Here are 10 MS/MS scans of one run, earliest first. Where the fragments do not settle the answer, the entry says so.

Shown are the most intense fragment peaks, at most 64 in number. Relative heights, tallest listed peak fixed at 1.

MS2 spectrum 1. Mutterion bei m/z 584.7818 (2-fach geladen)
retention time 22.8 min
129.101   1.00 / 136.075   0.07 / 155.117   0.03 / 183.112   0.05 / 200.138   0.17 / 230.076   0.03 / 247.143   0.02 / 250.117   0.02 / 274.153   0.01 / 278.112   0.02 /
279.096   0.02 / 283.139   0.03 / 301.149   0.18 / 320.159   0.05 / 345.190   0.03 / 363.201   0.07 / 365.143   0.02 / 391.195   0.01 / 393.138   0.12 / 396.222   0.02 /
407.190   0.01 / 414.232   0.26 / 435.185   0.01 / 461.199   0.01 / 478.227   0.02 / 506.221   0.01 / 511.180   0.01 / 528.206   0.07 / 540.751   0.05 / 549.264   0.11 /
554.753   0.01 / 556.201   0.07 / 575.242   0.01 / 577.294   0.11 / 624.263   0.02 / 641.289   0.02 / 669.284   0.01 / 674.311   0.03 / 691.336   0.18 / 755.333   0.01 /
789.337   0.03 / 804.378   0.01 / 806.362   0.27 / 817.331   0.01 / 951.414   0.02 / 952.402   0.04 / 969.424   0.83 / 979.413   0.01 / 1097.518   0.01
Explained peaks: y1-H2O 129.101; y8 969.424; y7 806.362; y4 414.232; y6 691.336; y3 301.149; b2 200.138; int(YDN) 393.138; y5 577.294; y9(2+) 549.264; int(YDNY) 556.201; b3 363.201; imm. Y 136.075; b2-NH3 183.112; y9-NH3(2+) 540.751; y8-NH3 952.402; y6-NH3 674.311; y7-NH3 789.337; b3-H2O 345.190; int(DN) 230.076; y3-H2O 283.139; y4-H2O 396.222; b4 478.227; int(NY-CO) 250.117; int(NY) 278.112; y8-H2O 951.414; int(YD) 279.096; y9 1097.518; b5-NH3 575.242; int(NYI) 391.195; b6 755.333; b4-NH3 461.199; int(KYD) 407.190; int(DNYI) 506.221
Sequence: AKYDNYIN[Ammonia-loss]GK
Probability correct: 0.75
Also possible: another sequence or form 0.25

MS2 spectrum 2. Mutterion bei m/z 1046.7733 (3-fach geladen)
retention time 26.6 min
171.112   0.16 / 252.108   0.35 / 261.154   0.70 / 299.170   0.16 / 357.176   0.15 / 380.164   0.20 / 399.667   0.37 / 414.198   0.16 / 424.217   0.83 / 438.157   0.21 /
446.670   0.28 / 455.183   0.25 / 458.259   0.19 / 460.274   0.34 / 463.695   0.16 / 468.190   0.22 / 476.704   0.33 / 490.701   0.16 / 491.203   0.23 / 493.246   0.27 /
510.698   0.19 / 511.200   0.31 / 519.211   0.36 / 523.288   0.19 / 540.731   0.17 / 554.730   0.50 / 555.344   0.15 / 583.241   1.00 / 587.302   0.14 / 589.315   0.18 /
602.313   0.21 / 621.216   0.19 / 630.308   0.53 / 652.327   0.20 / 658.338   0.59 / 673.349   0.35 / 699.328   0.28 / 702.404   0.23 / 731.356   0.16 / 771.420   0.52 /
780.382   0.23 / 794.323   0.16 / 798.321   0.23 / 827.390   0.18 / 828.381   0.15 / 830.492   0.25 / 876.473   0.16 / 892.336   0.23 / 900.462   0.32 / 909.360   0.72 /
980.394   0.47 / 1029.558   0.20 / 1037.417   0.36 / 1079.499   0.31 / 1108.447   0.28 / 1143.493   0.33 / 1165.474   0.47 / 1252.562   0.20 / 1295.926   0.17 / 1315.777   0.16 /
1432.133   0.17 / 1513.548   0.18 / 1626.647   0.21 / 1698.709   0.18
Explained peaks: b11(2+) 583.241; y3 424.217; b7 909.360; y2 261.154; b5 630.308; b10(2+) 554.730; b8 980.394; b11 1165.474; b9 1037.417; b9(2+) 519.211; b2 252.108; y9 1143.493; y9-CH4SO 1079.499; b10 1108.447; b7-NH3(2+) 446.670; b4 493.246; b7(2+) 455.183; b7-NH3 892.336; y6 780.382; a5 602.313; b3 380.164; y5 652.327; b9-NH3(2+) 510.698; y4 523.288; b8(2+) 490.701; int(GAGI) 299.170; int(GI) 171.112; int(QEV) 357.176
Sequence: NHQLHC[Trioxidation]QAGAGIVASSDEESEM[Oxidation]QEVYNK
Probability correct: 0.85
Also possible: another sequence or form 0.15
Formula: C126H196N38O52S2
Share of listed intensity explained: 55%
Bond coverage: 15 of 27

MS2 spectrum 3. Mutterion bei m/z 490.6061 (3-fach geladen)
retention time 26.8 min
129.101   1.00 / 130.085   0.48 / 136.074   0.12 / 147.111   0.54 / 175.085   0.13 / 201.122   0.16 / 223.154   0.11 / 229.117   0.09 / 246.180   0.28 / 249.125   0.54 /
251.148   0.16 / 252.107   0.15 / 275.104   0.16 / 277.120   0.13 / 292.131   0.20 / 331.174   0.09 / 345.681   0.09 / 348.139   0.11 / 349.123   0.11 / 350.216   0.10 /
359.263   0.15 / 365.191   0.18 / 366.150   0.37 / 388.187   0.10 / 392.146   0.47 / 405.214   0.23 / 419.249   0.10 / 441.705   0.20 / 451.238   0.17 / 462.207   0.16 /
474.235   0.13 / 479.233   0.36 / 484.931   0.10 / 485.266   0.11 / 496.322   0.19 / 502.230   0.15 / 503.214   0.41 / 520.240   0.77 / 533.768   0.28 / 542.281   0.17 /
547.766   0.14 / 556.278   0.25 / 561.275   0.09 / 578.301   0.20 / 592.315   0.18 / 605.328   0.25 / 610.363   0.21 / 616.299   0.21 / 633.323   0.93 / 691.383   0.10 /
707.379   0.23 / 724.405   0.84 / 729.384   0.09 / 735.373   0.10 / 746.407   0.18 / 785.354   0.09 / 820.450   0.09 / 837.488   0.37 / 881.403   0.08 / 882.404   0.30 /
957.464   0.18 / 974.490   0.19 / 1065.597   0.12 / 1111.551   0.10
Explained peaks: y1-H2O 129.101; b5 633.323; y6 724.405; b4 520.240; y1 147.111; int(M[Dioxidation]I-CO) 249.125; y1-NH3 130.085; int(M[Dioxidation]ID) 392.146; b4-NH3 503.214; y7 837.488; int(NNH) 366.150; b8-NH3(2+) 479.233; y2 246.180; b9(2+) 556.278; a5 605.328; y6-NH3 707.379; b3 405.214; y5 610.363; b5-NH3 616.299; b2 292.131; y4 496.322; b8 974.490; b6 746.407; b6-NH3(2+) 365.191; b8-NH3 957.464; b2-NH3 275.104; int(HI) 251.148; int(ID-CO) 201.122; y3 359.263; b4-NH3(2+) 252.107; b4-H2O 502.230; b9-NH3(2+) 547.766; int(M[Dioxidation]I) 277.120; y9 1065.597; parent-NH3(3+) M+1 485.266; int(HI-CO) 223.154; b3-NH3 388.187; y7(2+) 419.249; parent-NH3(3+) 484.931; int(HIV) 350.216; b9 1111.551; int(ID) 229.117; b6-NH3 729.384
Sequence: KM[Dioxidation]IDILNNHIVK
Probability correct: 0.90
Also possible: nothing close
Formula: C64H112N18O19S
Share of listed intensity explained: 80%
Bond coverage: 10 of 11

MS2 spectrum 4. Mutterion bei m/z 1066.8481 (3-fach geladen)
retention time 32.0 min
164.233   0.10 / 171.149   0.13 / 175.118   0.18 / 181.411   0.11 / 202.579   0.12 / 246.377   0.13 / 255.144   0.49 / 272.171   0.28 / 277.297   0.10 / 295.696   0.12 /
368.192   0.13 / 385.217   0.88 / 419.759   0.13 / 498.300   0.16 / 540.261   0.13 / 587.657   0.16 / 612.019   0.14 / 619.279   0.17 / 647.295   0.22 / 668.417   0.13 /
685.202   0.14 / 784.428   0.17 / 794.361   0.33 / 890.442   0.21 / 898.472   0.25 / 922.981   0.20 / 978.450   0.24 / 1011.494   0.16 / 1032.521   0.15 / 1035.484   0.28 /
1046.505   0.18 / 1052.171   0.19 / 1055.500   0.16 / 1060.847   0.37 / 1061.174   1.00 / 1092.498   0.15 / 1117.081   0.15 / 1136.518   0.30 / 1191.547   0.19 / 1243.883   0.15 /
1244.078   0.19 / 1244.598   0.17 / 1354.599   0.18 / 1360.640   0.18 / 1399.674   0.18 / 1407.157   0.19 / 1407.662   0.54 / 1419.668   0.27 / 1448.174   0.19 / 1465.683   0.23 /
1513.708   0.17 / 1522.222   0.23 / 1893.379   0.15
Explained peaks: parent-NH3(3+) 1061.174; b3 385.217; y25(2+) 1407.662; y2-NH3 255.144; parent-H2O(3+) 1060.847; y11 1136.518; y2 272.171; y10 1035.484; b12 1419.668; b8 898.472; y9 978.450; y16(2+) 890.442; b16(2+) 922.981; y1 175.118; y12 1354.599; y5-NH3 619.279; b7 784.428; b4 498.300; b3-NH3 368.192
Sequence: RLDITNANYQTEVLGRW[Dioxidation]TGPGSTNSYPR
Probability correct: 0.40
Also possible: another sequence or form 0.60

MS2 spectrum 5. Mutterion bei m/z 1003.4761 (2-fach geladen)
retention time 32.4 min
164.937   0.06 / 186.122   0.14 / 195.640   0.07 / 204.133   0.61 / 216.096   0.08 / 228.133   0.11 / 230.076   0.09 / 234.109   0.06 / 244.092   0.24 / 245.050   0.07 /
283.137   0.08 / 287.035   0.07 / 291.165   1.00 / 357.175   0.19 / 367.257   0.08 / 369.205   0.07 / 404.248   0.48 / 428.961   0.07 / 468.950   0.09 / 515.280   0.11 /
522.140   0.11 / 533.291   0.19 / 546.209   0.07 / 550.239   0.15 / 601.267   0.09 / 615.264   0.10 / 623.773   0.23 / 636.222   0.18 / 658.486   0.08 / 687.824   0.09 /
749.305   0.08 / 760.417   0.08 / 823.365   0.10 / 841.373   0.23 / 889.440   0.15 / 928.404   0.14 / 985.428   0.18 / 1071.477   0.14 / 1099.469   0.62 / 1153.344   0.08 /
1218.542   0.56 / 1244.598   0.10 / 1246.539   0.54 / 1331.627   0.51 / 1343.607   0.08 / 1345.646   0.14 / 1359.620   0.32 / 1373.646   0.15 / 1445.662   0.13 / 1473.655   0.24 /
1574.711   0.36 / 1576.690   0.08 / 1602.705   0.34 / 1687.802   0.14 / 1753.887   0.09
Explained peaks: y3 291.165; b12 1099.469; y2 204.133; a13 1218.542; b13 1246.539; a14 1331.627; y4 404.248; a16 1574.711; b16 1602.705; b14 1359.620; int(NE) 244.092; b15 1473.655; b13(2+) 623.773; b9 841.373; int(LNE) 357.175; y5 533.291; b11 985.428; b12(2+) 550.239; y2-H2O 186.122; a12 1071.477; b10 928.404; a15 1445.662; int(LN) 228.133; y5-H2O 515.280; b13-NH3(2+) 615.264; b9-H2O 823.365; b3 230.076; y7 760.417; int(NE-CO) 216.096
Sequence: GGDLRN[Ammonia-loss]GTSSGNFLNELSGK
Probability correct: 0.65
Also possible: another sequence or form 0.35

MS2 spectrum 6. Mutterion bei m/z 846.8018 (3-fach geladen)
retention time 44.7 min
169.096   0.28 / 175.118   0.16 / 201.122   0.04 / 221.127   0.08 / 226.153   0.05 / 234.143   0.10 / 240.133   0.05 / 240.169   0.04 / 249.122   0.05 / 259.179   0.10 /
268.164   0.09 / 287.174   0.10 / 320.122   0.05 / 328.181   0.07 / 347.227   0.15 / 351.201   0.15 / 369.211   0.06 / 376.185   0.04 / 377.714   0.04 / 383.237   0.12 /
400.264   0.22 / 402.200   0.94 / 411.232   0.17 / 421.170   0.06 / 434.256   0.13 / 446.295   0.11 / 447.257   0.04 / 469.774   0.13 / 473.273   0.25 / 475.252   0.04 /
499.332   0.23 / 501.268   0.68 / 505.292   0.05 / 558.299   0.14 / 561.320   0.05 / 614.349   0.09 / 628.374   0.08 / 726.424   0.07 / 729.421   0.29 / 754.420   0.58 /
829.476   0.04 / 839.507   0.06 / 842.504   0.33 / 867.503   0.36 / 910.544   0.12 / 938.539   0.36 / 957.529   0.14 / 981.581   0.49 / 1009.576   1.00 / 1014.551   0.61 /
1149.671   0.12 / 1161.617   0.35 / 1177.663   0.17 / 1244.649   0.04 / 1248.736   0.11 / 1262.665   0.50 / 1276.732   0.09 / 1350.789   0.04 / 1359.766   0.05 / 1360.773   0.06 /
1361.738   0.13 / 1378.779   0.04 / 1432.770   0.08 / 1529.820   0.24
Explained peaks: b9 1009.576; y9 1014.551; b6 754.420; y11 1262.665; a9 981.581; b8 938.539; b7 867.503; y10 1161.617; y7 842.504; y6 729.421; int(AP) 169.096; y14 1529.820; y4 499.332; y3 400.264; b11 1177.663; b3 411.232; y1 175.118; y8 957.529; b4 558.299; b8(2+) 469.774; y12 1361.738; b7(2+) 434.256; a8 910.544; a11 1149.671; a3 383.237; a12 1248.736; int(PAV) 268.164; b12 1276.732; int(TF-CO) 221.127; y5 628.374; y13 1432.770; a6 726.424; b5(2+) 328.181; b13-H2O M+1 1360.773; int(PAVT) 369.211; a7 839.507; int(TFGD) 421.170; b9(2+) 505.292; int(FGD) 320.122; int(AAP) 240.133; int(TF) 249.122; int(PK) 226.153; b13-H2O 1359.766; int(LDF) 376.185; b6(2+) 377.714; y11-H2O 1244.649; int(VT) 201.122
Sequence: [Delta:H(2)C(2)]-RLDFPVLAAPAVTFGDITEVPKR
Probability correct: 0.80
Also possible: another sequence or form 0.20

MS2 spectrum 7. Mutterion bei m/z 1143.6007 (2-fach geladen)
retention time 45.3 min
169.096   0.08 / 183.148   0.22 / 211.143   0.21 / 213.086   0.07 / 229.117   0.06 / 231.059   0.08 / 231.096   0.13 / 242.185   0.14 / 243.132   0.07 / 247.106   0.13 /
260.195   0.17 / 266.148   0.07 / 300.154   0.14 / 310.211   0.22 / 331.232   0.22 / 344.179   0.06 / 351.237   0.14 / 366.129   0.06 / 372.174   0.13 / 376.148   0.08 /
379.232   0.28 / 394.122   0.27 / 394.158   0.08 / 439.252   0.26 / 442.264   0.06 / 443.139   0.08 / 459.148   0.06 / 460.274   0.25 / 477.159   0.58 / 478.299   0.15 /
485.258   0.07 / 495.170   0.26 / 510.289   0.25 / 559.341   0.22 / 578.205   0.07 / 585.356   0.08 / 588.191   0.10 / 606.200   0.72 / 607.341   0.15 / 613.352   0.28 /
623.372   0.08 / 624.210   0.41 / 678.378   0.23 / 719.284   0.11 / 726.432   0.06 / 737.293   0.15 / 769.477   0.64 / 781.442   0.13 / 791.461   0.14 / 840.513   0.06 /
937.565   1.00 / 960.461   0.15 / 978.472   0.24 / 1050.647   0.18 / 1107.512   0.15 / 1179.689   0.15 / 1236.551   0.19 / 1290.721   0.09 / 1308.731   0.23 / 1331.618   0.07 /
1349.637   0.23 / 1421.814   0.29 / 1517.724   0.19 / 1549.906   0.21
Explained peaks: y9 937.565; b5-H2O 606.200; y7 769.477; b4-H2O 477.159; b5 624.210; y13 1421.814; int(LPAP) 379.232; b3 394.122; b4 495.170; int(PIVE) 439.252; y4 460.274; int(PIVEA) 510.289; b8 978.472; y12 1308.731; b11 1349.637; y3 331.232; y5 559.341; int(LP-CO) 183.148; int(PIV) 310.211; y14 1549.906; int(LP) 211.143; b13 1517.724; b10 1236.551; y10 1050.647; y2 260.195; b6 737.293; y11 1179.689; b8-H2O 960.461; int(PAPIVE) 607.341; b9 1107.512; int(PAPIV) 478.299; y2-H2O 242.185; int(VEA) 300.154; int(TE) 231.096; int(LEE) 372.174; b6-H2O 719.284; y12-H2O 1290.721; int(PA) 169.096; b2 231.059; int(YTE) 394.158; int(YTE-H2O) 376.148; int(PIVEAL) 623.372; int(TE-H2O) 213.086; int(LEEL) 485.258; int(PAP) 266.148; int(EI) 243.132; b11-H2O 1331.618; y4-H2O 442.264; int(TEI) 344.179; int(VE) 229.117; y8 840.513; a3 366.129
Sequence: DDYTEIKLEELPAPIVEALK
Probability correct: 0.99
Also possible: nothing close
Formula: C104H168N22O35
Share of listed intensity explained: 88%
Bond coverage: 16 of 19

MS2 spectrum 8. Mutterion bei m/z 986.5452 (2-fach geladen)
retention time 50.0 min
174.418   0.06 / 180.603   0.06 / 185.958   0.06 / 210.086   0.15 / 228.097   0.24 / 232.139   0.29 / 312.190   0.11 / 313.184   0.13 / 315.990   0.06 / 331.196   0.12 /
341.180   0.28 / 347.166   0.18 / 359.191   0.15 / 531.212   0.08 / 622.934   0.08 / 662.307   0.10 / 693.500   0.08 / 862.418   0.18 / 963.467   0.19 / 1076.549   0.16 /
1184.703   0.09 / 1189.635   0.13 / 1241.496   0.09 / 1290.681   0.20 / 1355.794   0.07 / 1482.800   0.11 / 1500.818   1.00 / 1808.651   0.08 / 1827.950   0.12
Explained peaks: y14 1500.818; y2 232.139; b4-H2O 341.180; b3-H2O 228.097; y12 1290.681; y9 963.467; y3 347.166; y8 862.418; y10 1076.549; b4 359.191; y11 1189.635; a4 331.196; int(PLT) 312.190; y14-H2O 1482.800; y6 662.307
Sequence: GSTIIPLTLLTSISIDN[Deamidated]GR
Probability correct: 0.99
Also possible: nothing close
Formula: C86H150N22O30
Share of listed intensity explained: 74%
Bond coverage: 10 of 18

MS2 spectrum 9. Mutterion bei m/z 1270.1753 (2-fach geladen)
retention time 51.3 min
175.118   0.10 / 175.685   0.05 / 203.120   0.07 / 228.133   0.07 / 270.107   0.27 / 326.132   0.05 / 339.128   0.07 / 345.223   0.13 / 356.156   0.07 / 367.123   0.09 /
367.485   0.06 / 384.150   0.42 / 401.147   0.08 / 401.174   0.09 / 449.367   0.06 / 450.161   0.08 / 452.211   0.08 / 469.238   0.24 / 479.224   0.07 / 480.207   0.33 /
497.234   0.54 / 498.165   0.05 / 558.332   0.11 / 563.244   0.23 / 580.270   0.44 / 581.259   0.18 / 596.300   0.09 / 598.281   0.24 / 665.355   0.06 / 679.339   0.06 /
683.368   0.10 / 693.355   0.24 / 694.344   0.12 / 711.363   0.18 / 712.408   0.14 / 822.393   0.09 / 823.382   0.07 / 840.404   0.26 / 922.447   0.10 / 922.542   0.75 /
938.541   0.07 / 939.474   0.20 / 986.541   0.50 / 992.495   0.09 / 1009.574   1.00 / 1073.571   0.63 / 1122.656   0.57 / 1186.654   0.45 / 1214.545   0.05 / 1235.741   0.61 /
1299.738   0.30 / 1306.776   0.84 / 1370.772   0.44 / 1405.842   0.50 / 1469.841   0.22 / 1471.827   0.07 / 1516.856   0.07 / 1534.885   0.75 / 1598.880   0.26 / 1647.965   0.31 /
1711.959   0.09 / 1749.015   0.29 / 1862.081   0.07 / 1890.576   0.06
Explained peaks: y10-CH4SO 1009.574; y13-CH4SO 1306.776; y9-CH4SO 922.542; y15-CH4SO 1534.885; y10 1073.571; y12-CH4SO 1235.741; y11-CH4SO 1122.656; int(PGDNL) 497.234; y14-CH4SO 1405.842; y9 986.541; y11 1186.654; y13 1370.772; int(PGDN) 384.150; y16-CH4SO 1647.965; y12 1299.738; y17-CH4SO 1749.015; int(PGD) 270.107; y15 1598.880; int(PGDNLT) 598.281; y14 1469.841; y7-CH4SO 712.408; y3 345.223; y5 558.332; y1 175.118; y16 1711.959; int(MPGD) 401.147; a2 203.120
Sequence: VMPGDNLTIEVALLSPIAM[Oxidation]NVGLR
Probability correct: 0.90
Also possible: nothing close
Formula: C111H191N29O34S2
Share of listed intensity explained: 71%
Bond coverage: 11 of 23

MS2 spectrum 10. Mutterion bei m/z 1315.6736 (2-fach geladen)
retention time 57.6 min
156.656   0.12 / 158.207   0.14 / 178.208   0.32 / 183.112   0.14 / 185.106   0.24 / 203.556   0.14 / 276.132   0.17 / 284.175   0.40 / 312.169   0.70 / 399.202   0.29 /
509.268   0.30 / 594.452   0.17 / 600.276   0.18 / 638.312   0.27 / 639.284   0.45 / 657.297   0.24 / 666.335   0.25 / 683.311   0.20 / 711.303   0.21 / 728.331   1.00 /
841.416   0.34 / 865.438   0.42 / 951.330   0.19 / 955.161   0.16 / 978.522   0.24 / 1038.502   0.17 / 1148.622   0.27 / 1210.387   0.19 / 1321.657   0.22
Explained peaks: b7 728.331; b2 312.169; b6-H2O 639.284; y7 865.438; a2 284.175; b8 841.416; y4 509.268; b3 399.202; y5 638.312; y10 1148.622; b6 657.297; y8 978.522; b7-NH3 711.303; b5 600.276; int(FQ) 276.132
Sequence: [Delta:H(2)C(2)]-VWSNSGAIIQDLGDGILNLEFQSK
Probability correct: 0.40
Also possible: another sequence or form 0.60

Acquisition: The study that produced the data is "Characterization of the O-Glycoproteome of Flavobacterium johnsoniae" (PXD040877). Organism(s): Flavobacterium johnsoniae UW101. The sample was digested using trypsin. MS instrument: Orbitrap Fusion Lumos.